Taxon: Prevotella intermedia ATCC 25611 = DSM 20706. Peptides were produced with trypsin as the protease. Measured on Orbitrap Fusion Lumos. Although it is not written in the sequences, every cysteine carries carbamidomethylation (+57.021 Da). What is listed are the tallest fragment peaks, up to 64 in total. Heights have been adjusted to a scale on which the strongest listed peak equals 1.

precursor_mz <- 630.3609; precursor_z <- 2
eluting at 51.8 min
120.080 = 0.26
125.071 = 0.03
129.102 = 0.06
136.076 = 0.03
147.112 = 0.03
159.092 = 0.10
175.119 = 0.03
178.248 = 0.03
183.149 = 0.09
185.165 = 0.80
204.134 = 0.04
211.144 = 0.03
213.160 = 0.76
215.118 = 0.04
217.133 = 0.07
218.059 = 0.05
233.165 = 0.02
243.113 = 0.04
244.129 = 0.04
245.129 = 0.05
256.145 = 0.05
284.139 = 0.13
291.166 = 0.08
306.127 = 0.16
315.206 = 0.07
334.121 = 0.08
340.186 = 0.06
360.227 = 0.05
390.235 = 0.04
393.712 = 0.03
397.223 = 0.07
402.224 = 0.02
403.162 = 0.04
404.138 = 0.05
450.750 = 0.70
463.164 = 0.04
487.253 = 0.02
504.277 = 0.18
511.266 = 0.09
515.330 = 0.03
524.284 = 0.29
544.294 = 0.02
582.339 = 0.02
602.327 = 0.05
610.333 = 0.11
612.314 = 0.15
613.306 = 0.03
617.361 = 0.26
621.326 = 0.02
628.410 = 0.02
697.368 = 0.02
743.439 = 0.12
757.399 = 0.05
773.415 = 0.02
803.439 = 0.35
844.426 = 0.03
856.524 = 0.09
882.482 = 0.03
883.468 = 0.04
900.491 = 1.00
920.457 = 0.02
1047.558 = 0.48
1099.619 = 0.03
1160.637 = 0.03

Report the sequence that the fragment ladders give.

The precursor sits at m/z 630.3609 with charge 2+, so the neutral mass is 1258.707 Da.

y ladder (C-terminus first), start = water + proton (19.018):
y1 147.112: +128.094 = K
y2 204.134: +57.022 = G
y3 291.166: +87.032 = S
y4 390.235: +99.069 = V
y5 504.277: +114.042 = N
y6 617.361: +113.084 = L/I
y7 803.439: +186.078 = W
y8 900.491: +97.052 = P
y9 1047.558: +147.067 = F
y10 1160.637: +113.079 = L/I
From: last y ion; to: whole peptide (MH+); difference: 99.08 = V

b ions read from the N-terminal end; the starting point is a proton (1.007):
b2 213.160: +212.153 = a gap, perhaps L/I + V
b3 360.227: +147.067 = F

The matching peptide is VIFPWLNVSGK; 1258.707 Da is its calculated mass. The mass differences alone cannot distinguish L from I.

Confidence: secure
Explained peaks: y8 900.491; a2 185.165; b2 213.160; y8(2+) 450.750; y9 1047.558; y7 803.439; y9(2+) 524.284; y6 617.361; imm. F 120.080; y5 504.277; int. PW 284.139; int. PWLNV 610.333; imm. W 159.092; int. PWLN 511.266; y3 291.166; int. FP-28 217.133; int. PWL 397.223; y1-18 129.102; int. FP 245.129; int. PW-28 256.145; b3 360.227; y2 204.134; y5-17(2+) 244.129; y8-17 883.468; y4 390.235; y8-18 882.482; y10 1160.637; y1 147.112; y7-17(2+) 393.712; y5-17 487.253; int. IFPW 544.294; int. PWLNVS 697.368; y7(2+) 402.224
Looks chimeric with: CGWIDLVQLR, 2+, precursor 630.33. Ions: y1 175.119; b2 218.059; b3 404.138; y4 515.330; y5 628.410; y6 743.439; y7 856.524; y9 1099.619